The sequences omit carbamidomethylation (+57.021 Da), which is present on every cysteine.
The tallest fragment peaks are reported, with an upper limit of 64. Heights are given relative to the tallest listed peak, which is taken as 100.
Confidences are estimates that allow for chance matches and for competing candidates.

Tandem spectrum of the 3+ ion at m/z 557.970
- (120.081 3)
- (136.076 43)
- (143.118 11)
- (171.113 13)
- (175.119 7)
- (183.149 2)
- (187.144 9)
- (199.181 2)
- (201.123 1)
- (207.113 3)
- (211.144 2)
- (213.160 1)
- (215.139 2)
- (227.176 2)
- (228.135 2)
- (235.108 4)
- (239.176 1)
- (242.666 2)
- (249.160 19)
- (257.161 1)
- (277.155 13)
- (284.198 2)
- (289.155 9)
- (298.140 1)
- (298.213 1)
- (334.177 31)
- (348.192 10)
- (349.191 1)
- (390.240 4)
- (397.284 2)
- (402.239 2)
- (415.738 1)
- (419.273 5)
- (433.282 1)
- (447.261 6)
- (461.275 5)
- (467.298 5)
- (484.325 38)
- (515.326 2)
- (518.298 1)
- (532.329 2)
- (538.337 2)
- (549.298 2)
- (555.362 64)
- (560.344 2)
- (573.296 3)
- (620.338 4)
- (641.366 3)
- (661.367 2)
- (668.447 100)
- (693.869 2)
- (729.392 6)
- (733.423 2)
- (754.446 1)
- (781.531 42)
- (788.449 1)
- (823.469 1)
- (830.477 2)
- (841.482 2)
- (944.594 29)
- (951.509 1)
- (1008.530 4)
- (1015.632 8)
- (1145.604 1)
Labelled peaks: 136.076 immonium Y; 175.119 y1+; 187.144 a2+; 215.139 b2+; 532.329 y4+; 573.296 y10++; 693.869 y13++; 729.392 y14++; 788.449 y7+; 951.509 y8+; 1008.530 y9+
Candidate: TLAGIAHGYAANLIMR [good, 90%]
Molecular formula: C74H122N22O20S
Matched intensity: 14%
Backbone bonds with an ion: 8 of 15
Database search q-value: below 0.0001
Stretches of unproven order: T1-L2, G4-A6, A10-N12, L13-M15
Apparently also in the isolation window: VAYLLAPIVR, 2+, precursor 557.85. Ions: 171.113 b2+; 334.177 b3+; 447.261 b4+; 484.325 y4+; 555.362 y5+; 560.344 b5+; 668.447 y6+; 781.531 y7+; 944.594 y8+; 1015.632 y9+

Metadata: Sample from Moorella thermoacetica ATCC 39073. Peptides were generated by digestion with trypsin. MS/MS on Orbitrap Fusion Lumos, fragmentation by HCD.